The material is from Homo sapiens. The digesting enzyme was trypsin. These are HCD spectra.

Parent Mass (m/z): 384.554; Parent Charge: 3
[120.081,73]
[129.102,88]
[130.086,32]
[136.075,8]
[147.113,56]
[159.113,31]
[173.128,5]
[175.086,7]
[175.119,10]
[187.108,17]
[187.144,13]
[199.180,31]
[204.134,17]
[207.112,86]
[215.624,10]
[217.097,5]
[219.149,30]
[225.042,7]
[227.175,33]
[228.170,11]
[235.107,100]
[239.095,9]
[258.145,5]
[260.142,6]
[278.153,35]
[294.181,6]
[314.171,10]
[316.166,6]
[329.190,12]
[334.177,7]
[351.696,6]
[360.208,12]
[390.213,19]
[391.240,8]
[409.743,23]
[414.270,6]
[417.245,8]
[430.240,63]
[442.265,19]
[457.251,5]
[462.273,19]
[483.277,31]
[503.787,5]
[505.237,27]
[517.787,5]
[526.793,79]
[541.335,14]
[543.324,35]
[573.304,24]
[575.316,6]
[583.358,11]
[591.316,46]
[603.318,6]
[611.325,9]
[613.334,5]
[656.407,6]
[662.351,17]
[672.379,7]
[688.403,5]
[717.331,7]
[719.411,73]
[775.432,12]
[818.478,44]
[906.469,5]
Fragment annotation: {"147.113": "y1", "278.153": "y2", "391.240": "y3", "462.273": "y4", "591.316": "y5", "719.411": "y6", "360.208": "y6^2+", "818.478": "y7", "409.743": "y7^2+", "483.277": "y8^2+", "526.793": "y9^2+", "187.108": "b2", "334.177": "b3", "129.102": "y1-H2O", "130.086": "y1-NH3", "260.142": "y2-H2O", "573.304": "y5-H2O", "351.696": "y6-NH3^2+", "517.787": "y9-H2O^2+", "316.166": "b3-H2O", "543.324": "b5-H2O", "159.113": "a2", "207.112": "int. SF-CO", "217.097": "int. SF-H2O", "228.170": "int. VK", "235.107": "int. SF", "258.145": "int. KE", "314.171": "int. EAI", "442.265": "int. KEAI", "120.081": "imm. F"}
Proposed sequence: VSFVKEAIMK
Confidence in the match: very high
Lower-ranked matches: none found
Chemical formula: C53H90N12O14S
Calculated monoisotopic mass: 1150.6420 Da
Matched intensity: 69%
Bonds covered: 9 of 9
From protein: Gamma-tubulin complex component 5 (TUBGCP5, Q96RT8)
Protein positions: 947-956
Taxon: Homo sapiens
Order not shown by the fragments: none